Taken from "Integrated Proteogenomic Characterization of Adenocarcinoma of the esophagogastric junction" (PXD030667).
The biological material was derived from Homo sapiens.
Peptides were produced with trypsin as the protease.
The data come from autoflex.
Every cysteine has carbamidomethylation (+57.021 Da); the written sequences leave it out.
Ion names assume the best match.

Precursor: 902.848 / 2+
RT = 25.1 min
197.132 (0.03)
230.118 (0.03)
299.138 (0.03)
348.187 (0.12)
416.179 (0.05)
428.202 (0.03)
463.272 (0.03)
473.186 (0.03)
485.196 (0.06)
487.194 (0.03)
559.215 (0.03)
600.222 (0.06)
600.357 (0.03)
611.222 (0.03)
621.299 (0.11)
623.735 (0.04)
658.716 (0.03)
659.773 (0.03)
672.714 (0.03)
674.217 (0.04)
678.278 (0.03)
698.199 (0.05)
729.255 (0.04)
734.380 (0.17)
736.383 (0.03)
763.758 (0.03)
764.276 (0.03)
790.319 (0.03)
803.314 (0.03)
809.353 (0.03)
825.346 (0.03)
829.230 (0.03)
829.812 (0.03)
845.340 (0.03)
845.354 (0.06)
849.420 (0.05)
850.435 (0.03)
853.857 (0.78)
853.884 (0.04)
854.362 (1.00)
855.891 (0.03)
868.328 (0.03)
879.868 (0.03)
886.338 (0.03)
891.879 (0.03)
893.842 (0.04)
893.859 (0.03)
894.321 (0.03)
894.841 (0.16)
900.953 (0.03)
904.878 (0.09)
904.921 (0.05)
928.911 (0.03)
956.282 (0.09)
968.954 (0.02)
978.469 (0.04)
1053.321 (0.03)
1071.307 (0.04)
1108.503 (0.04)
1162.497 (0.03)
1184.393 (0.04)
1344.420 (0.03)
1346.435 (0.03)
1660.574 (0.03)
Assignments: 348.187: y3+ +SNK, 621.299: y5+ +CI, 734.380: y6+ +L, 849.420: y7+ +D, 416.179: b4+, 698.199: b6+ +S[Phospho]D, 956.282: b8+ +EE, 1071.307: b9+ +D, 1184.393: b10+ +L, 1344.420: b11+ +C, 672.714: b11++, 729.255: b12++ +I, 485.196: b5-H3PO4+, 600.222: b6-H3PO4+, 623.735: b11-H3PO4++, 763.758: b13-H2O++, 853.857: parent-H3PO4++, 893.842: parent-H2O++, 894.321: parent-NH3++, 854.362: parent-H3PO4++ M+1
Matches:
- KGDDS[Phospho]DEEDLCISNK, 0.99
Modifications: phosphorylation on S5; Formula: C67H110N19O35PS; Matched intensity: 65%; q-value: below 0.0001; Source protein: StAR-related lipid transfer protein 13 (STARD13, Q9Y3M8); Organism: Homo sapiens; Observed mass: 1803.681 Da; Order taken from the database: K1-D4, S5-D6, S13-K15